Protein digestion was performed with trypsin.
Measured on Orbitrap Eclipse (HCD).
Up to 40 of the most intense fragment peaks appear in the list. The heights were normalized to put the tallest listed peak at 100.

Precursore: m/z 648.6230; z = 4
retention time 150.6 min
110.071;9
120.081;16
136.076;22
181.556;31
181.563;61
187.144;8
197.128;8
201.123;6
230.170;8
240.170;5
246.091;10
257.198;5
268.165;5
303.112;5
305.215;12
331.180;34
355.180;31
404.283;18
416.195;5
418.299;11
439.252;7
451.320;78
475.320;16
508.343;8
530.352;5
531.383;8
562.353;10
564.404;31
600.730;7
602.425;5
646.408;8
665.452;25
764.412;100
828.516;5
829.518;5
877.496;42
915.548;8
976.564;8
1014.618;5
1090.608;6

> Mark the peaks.
451.320  y(1)+
564.404  y(2)+
665.452  y(3)+
828.516  y(4)+
915.548  y(5)+
1014.618  y(6)+
404.283  b(1)+
475.320  b(2)+
562.353  b(3)+
764.412  b(5)+
877.496  b(6)+
976.564  b(7)+
1090.608  b(8)+
201.123  internal-IS
246.091  internal-NM
303.112  internal-NMG
416.195  internal-NMGI
136.076  imm(Y)
305.215  intact tag

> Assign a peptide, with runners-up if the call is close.
[TMTpro]-VASSDLVNMGISVVSYTLK[TMTpro]
Match confidence: 0.99